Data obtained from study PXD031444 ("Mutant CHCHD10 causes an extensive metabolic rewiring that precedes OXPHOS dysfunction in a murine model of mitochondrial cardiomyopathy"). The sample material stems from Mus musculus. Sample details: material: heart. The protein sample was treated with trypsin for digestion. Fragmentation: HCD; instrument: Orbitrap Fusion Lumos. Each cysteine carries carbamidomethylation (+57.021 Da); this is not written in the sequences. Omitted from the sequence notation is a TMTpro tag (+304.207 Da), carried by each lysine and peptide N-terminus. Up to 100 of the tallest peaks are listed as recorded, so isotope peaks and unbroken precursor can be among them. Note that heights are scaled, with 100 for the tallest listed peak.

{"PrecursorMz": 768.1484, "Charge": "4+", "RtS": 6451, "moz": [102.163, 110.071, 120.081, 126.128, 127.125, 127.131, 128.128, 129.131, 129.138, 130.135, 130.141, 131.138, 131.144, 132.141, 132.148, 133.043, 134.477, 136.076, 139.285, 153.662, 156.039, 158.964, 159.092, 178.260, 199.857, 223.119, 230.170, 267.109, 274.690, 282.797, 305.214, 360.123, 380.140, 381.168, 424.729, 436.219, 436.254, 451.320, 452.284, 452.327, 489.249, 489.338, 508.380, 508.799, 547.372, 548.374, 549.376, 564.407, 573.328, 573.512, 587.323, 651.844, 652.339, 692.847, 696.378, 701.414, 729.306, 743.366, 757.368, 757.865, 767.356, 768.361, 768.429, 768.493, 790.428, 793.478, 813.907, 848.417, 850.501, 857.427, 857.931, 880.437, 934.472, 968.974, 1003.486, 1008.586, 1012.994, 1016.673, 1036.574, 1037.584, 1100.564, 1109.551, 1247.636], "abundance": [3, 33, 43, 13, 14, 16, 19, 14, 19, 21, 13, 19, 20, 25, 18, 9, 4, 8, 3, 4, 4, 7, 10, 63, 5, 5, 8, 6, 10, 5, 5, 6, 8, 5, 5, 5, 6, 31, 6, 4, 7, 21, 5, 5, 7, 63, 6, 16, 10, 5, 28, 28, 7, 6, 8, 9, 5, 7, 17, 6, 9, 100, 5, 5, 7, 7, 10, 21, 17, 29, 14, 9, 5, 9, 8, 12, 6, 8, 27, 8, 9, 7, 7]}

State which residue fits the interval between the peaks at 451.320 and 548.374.
The distance between the peaks is 97.054, which fits the residue mass of proline (P), 97.053.

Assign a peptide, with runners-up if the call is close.
DQELYFFHELSPGSCFFLPK
Probability correct: 99%
Not ruled out: none close

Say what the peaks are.
y1+ at 451.320 | y2+ at 548.374 | y2++ at 274.690 | b4+ at 790.428 | b6+ at 1100.564 | b7+ at 1247.636 | b8++ at 692.847 | b9++ at 757.368 | b10++ at 813.907 | b11++ at 857.427 | b13++ at 934.472 | b11-H2O++ at 848.417 | b14-H2O++ at 968.974 | internal-HE at 267.109 | H immonium at 110.071 | F immonium at 120.081 | C(cam) immonium at 133.043 | Y immonium at 136.076 | tag ion at 305.214 | reporter at 126.128 | reporter at 127.125 | reporter at 127.131 | reporter at 128.128 | reporter at 129.131 | reporter at 129.138 | reporter at 130.135 | reporter at 130.141 | reporter at 131.138 | reporter at 131.144 | reporter at 132.141 | reporter at 132.148 | y1+ isotope at 452.327 | y2+ isotope at 549.376 | b9++ isotope at 757.865 | b11++ isotope at 857.931